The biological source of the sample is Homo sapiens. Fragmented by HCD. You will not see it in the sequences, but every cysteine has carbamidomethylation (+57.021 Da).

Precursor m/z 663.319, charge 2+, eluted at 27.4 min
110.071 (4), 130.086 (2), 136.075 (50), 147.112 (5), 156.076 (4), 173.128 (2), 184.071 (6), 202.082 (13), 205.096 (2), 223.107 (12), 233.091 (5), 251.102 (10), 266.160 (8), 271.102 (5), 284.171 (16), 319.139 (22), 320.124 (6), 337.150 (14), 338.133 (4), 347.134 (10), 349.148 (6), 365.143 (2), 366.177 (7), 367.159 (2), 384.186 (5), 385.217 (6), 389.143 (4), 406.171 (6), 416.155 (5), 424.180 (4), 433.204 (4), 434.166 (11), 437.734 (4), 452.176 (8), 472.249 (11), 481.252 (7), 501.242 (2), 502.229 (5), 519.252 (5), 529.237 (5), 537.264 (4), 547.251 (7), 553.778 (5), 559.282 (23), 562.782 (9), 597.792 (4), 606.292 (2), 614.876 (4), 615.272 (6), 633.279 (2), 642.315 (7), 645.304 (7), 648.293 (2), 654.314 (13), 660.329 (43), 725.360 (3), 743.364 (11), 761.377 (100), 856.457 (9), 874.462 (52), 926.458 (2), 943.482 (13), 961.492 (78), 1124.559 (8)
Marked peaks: y1 +K = 147.112, y2 +H = 284.171, y3 +T = 385.217, y4 +S = 472.249, y5 +S = 559.282, y6 +T = 660.329, y7 +T = 761.377, y8 +L = 874.462, y8 2+ = 437.734, y9 +S = 961.492, y9 2+ = 481.252, y10 +Y = 1124.559, y10 2+ = 562.782, y11 2+ +S = 606.292, b3 +GGS = 202.082, b4 +Y = 365.143, b5 +S = 452.176, y1-NH3 = 130.086, y2-H2O = 266.160, y6-H2O = 642.315, y7-H2O = 743.364, y8-H2O = 856.457, y9-H2O = 943.482, y10-H2O 2+ = 553.778, b3-H2O = 184.071, b4-H2O = 347.134, b5-H2O = 434.166, b6-H2O = 547.251, b7-H2O = 648.293, a4 = 337.150, a5 = 424.180, p-H2O 2+ = 654.314, int(SY-CO) = 223.107, int(SY-H2O) = 233.091, int(SY) = 251.102, int(SYS-H2O) = 320.124, int(SYS) = 338.133, imm. H = 110.071, imm. Y = 136.075
Candidate peptides:
1. GGSYSLTTSSTHK (prob. 99%)
Modifications: none; Molecular formula: C55H88N16O22; Theoretical neutral mass: 1324.6259 Da; Cleavages seen: 11 of 12; Measured neutral mass: 1324.623 Da; Residues whose order the peaks leave open: none